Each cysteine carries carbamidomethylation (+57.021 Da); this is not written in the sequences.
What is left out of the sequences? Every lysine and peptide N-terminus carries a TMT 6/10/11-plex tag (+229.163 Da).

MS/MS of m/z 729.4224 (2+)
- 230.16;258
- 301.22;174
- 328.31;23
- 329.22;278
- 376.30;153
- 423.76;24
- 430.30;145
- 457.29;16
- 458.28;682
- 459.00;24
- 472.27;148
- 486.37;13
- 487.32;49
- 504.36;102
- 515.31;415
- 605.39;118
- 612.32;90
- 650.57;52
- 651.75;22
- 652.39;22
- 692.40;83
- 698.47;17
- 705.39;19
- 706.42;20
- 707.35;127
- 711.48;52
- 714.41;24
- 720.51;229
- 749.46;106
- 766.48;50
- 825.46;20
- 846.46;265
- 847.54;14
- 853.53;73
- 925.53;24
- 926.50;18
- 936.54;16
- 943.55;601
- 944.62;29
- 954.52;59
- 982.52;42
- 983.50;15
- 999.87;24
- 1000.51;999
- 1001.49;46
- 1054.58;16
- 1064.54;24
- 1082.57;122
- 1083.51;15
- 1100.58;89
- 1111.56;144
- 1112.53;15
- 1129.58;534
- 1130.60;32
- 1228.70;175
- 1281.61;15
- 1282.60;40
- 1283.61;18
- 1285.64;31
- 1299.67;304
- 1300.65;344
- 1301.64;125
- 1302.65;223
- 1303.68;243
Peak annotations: 376.30 -> y1 +K; 504.36 -> y2 +Q; 605.39 -> y3 +T; 692.40 -> y4 +S; 749.46 -> y5 +G; 846.46 -> y6 +P; 423.76 -> y6²⁺; 943.55 -> y7 +P; 472.27 -> y7²⁺; 1000.51 -> y8 +G; 1129.58 -> y9 +E; 329.22 -> b1 +V; 458.28 -> b2 +E; 515.31 -> b3 +G; 612.32 -> b4 +P; 766.48 -> b6 +PG; 853.53 -> b7 +S; 954.52 -> b8 +T; 1082.57 -> b9 +Q; 486.37 -> y2-H2O; 925.53 -> y7-H2O; 982.52 -> y8-H2O; 1111.56 -> y9-H2O; 936.54 -> b8-H2O; 1064.54 -> b9-H2O; 301.22 -> a1; 430.30 -> a2; 720.51 -> precursor-H2O²⁺; 847.54 -> y6 iso1; 944.62 -> y7 iso1; 1001.49 -> y8 iso1; 1083.51 -> b9 iso1; 1130.60 -> y9 iso1
Suggested sequence: VEGPPGSTQK (99%)
Modified residues: only the fixed ones; Formula: C58[13C]8H110N14[15N]2O20; Calculated mass: 1456.8291 Da; Precursor mass error: +0.8 ppm; Matched intensity: 71%; Bonds covered: 9 of 9; Species: Homo sapiens

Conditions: In terms of species, the sample is from Homo sapiens. Recorded for this sample: run type: fraction series; strain: Jurkat; material: cells; health: T-cell acute lymphoblastic leukemia cell line; time: 4 hours; tmt channels: vehicle (DMSO) x3, ALV1 1 µM, ALV2 1 µM; fraction: 2. Enzyme: trypsin. Instrument and fragmentation method: Orbitrap Fusion Lumos, CID. Fragment masses are of low resolution, good to about 0.5 m/z.